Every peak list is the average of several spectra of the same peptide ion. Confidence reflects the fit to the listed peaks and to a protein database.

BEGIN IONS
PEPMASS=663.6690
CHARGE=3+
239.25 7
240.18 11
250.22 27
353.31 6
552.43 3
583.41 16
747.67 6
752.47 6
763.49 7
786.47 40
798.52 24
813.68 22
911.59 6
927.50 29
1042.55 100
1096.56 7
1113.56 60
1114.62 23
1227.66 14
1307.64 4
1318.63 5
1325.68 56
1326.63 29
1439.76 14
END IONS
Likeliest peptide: YISLREPSQEDAPDLQK [high]
Mods: none | Chemical formula: C86H137N23O31 | Explained intensity: 36% | Backbone bonds with an ion: 5 of 16
Explained peaks: [(1113.56, "y_10-NH3"), (786.47, "y_7"), (1114.62, "y_10-NH3 13C"), (813.68, "y_14++"), (583.41, "y_5-NH3"), (1227.66, "y_11"), (239.25, "b_4++"), (1318.63, "b_11")]

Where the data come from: Sample origin: Zea mays. Note that fragmentation was by HCD. Fragment masses are of low resolution, good to about 0.5 m/z.